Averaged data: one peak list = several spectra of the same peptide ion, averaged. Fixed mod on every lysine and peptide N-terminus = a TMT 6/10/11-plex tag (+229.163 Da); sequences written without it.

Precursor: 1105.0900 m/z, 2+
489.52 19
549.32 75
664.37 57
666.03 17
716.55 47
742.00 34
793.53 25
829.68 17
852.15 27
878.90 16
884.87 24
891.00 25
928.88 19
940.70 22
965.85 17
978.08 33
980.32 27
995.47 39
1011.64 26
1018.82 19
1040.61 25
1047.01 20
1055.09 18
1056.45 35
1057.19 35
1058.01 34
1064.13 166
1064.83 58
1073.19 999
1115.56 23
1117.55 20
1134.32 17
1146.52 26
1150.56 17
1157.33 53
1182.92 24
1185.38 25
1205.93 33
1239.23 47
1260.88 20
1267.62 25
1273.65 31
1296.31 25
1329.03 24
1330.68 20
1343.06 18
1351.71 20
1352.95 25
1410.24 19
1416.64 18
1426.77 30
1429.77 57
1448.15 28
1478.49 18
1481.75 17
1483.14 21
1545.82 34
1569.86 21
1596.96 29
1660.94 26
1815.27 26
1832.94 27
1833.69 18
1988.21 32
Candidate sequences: {"FGDDEFGHM[+15.9949]LVNILK": 0.90}
Calculated monoisotopic mass: 2208.1655 Da | Share of listed intensity explained: 11%
Fragment assignments:
- b(3), 549.32
- b(4), 664.37
- y(4), 716.55
- y(11), 1545.82
- y(14), 1832.94
- y(12), 1660.94
- b(5), 793.53
- b(8)-NH3, 1117.55

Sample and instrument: The sample was obtained from Zea mays. The technique used to fragment the peptides was CID. Fragment m/z values are accurate only to about 0.5.